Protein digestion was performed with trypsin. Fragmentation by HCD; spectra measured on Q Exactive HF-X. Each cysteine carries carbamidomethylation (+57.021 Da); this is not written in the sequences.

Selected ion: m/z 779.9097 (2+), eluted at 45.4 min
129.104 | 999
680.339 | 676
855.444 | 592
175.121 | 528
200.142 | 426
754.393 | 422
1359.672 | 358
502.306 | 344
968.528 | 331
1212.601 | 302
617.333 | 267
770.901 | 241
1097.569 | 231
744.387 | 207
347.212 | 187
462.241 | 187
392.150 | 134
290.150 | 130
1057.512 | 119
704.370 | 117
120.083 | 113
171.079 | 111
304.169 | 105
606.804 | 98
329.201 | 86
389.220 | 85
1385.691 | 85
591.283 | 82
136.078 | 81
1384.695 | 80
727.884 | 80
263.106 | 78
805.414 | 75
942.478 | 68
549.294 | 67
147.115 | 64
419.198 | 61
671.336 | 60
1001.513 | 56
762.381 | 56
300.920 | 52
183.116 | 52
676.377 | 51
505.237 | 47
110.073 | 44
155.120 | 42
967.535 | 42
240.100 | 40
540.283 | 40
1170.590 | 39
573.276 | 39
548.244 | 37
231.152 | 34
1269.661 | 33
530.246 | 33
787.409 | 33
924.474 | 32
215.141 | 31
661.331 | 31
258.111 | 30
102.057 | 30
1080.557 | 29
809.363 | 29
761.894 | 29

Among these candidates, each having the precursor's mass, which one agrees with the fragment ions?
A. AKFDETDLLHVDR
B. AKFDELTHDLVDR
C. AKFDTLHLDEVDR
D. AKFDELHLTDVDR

The answer is B. The b and y ions that match come to 17 for A, 25 for B, 16 for C and 19 for D.

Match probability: 99%
Peaks accounted for: [(175.121, "y1 +R"), (290.150, "y2 +D"), (389.220, "y3 +V"), (502.306, "y4 +L"), (617.333, "y5 +D"), (754.393, "y6 +H"), (855.444, "y7 +T"), (968.528, "y8 +L"), (1097.569, "y9 +E"), (549.294, "y9++"), (1212.601, "y10 +D"), (606.804, "y10++"), (1359.672, "y11 +F"), (680.339, "y11++"), (744.387, "y12++ +K"), (200.142, "b2 +AK"), (347.212, "b3 +F"), (462.241, "b4 +D"), (591.283, "b5 +E"), (704.370, "b6 +L"), (805.414, "b7 +T"), (942.478, "b8 +H"), (1057.512, "b9 +D"), (1170.590, "b10 +L"), (1269.661, "b11 +V"), (1384.695, "b12 +D"), (540.283, "y9-H2O++"), (671.336, "y11-H2O++"), (183.116, "b2-NH3"), (329.201, "b3-H2O"), (573.276, "b5-H2O"), (787.409, "b7-H2O"), (924.474, "b8-H2O"), (676.377, "a6"), (770.901, "precursor-H2O++"), (215.141, "internal LT"), (263.106, "internal FD"), (392.150, "internal FDE"), (505.237, "internal FDEL"), (102.057, "imm. E"), (110.073, "imm. H"), (120.083, "imm. F"), (1385.691, "b12 isotope")]